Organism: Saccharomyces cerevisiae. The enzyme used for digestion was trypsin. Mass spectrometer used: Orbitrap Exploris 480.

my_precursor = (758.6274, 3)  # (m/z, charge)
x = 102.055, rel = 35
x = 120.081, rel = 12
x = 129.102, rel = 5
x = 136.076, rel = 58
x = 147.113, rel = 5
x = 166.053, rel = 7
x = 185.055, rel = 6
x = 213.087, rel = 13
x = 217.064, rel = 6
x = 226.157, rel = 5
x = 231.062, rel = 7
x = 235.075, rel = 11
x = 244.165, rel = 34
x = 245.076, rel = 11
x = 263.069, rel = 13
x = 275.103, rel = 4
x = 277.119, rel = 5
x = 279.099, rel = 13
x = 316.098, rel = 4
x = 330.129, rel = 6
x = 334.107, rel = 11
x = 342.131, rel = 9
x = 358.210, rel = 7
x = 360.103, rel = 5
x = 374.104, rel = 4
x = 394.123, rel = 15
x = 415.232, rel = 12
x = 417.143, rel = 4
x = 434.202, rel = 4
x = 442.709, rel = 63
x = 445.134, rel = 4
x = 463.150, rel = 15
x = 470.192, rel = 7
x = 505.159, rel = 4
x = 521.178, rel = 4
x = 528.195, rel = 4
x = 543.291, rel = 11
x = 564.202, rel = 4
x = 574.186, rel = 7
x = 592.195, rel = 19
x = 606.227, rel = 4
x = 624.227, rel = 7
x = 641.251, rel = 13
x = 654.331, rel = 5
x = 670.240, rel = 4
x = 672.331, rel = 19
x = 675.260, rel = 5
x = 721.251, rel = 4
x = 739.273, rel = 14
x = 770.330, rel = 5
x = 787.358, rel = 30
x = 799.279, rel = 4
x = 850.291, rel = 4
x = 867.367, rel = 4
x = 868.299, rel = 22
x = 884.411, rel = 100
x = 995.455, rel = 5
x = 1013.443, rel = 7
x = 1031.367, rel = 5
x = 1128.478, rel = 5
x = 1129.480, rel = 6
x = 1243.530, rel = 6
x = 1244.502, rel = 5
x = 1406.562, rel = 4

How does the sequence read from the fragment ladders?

Given a precursor m/z of 758.6274 and a charge of 3+, the neutral mass equals 2272.860 Da.

We read the y series from the C-terminus, starting from water plus a proton (19.018):
y1 147.113: +128.095 = K
y2 244.165: +97.052 = P
y3 358.210: +114.045 = N
y4 415.232: +57.022 = G
y5 543.291: +128.059 = Q
y6 672.331: +129.040 = E
y7 787.358: +115.027 = D
y8 884.411: +97.053 = P
y9 1013.443: +129.032 = E
y10 1128.478: +115.035 = D
y12 1406.562: +278.084 = tentatively D + Y, or M + M(+15.99), order unknown
MH+ minus the last y ion: 867.31 = an unread stretch

The b series is read from the N-terminus and starts from a proton (1.007):
b2 263.069: +262.062 = tentatively D + M(+15.99), or M + M, order unknown
b3 334.107: +71.038 = A
b4 463.150: +129.043 = E
b5 592.195: +129.045 = E
b6 739.273: +147.078 = F
b7 868.299: +129.026 = E
b8 1031.367: +163.068 = Y

The complement of y 1128.478 lies 115.03 from b 1031.367: D

Together the steps give <262.062>AEEFEYDDEPDEQGNPK, with each open stretch written as its mass.

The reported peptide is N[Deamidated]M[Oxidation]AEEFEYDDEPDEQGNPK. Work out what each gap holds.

262.062: N[Deamidated]M[Oxidation], 262.062 by calculation
Whole peptide: calculated 2272.859 Da, measured 2272.860.

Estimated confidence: 99%
Explained peaks:
ion	m/z
imm(E)	102.055
imm(F)	120.081
y1-H2O	129.102
imm(Y)	136.076
y1	147.113
int PD	213.087
y2-H2O	226.157
int DD	231.062
a2	235.075
y2	244.165
int DE	245.076
b2	263.069
int EF	277.119
int YD	279.099
b3-H2O	316.098
int AEE	330.129
b3	334.107
int DEP	342.131
y3	358.210
int DDE	360.103
int YDD	394.123
y4	415.232
y8-NH3^2	434.202
y8^2	442.709
b4-H2O	445.134
b4	463.150
b5-CH4SO	528.195
y5	543.291
b5-H2O	574.186
b5	592.195
int PDEQGN	641.251
y6-H2O	654.331
y6	672.331
b6-CH4SO	675.260
b6-H2O	721.251
b6	739.273
y7-NH3	770.330
y7	787.358
b7-H2O	850.291
y8-NH3	867.367
b7	868.299
y8	884.411
y9-H2O	995.455
y9	1013.443
b8	1031.367
y10	1128.478
y10 M+1	1129.480
y11	1243.530
y12	1406.562